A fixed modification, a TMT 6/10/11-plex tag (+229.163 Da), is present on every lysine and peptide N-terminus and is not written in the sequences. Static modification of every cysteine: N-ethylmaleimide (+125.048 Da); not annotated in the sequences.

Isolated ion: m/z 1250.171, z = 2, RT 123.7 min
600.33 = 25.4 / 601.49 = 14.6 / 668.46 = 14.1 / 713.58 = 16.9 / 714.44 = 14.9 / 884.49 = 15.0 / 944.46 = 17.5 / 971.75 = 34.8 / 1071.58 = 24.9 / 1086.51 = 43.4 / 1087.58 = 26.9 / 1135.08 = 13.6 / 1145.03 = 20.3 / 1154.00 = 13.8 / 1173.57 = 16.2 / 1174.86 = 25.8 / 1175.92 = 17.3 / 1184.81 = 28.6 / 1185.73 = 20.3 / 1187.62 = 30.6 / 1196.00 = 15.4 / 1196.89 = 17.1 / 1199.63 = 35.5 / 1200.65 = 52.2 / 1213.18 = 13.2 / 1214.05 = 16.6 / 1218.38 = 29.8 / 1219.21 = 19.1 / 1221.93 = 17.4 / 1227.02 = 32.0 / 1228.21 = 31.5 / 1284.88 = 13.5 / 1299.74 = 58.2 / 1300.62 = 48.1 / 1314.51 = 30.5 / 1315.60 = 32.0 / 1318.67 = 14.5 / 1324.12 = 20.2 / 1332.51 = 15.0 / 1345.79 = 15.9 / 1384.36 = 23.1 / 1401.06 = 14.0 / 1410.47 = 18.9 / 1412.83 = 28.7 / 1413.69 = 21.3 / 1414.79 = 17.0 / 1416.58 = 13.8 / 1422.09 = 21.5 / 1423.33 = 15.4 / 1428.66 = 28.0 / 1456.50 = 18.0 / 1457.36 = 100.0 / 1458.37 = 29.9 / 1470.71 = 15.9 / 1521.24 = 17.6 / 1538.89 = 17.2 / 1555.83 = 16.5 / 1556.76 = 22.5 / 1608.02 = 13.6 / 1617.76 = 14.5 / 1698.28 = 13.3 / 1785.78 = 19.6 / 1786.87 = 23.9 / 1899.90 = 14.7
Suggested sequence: IQEITEQLDITTSEYEK with an M+1 precursor
Confidence: 80%
Neutral mass: 2498.327 Da (M+1 peak)
Explained peaks: b9 (1299.74), b9 M+1 (1300.62), y7 (1086.51), y8 (1199.63), y9 (1314.51), b10 (1412.83), b8 (1184.81), y7 M+1 (1087.58), b3 (600.33), b7 (1071.58), y13 M+1 (1786.87), b10 M+1 (1413.69), b8 M+1 (1185.73), y13 (1785.78), b4 (713.58), y11 (1555.83), y5 (884.49), y3 (668.46)

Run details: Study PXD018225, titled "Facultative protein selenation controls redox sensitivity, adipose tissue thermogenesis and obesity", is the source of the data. Sample organism: Mus musculus. Enzyme: trypsin. MS2 spectra: CID, acquired on LTQ Orbitrap Velos. The fragment scans are low resolution (about ±0.5 m/z).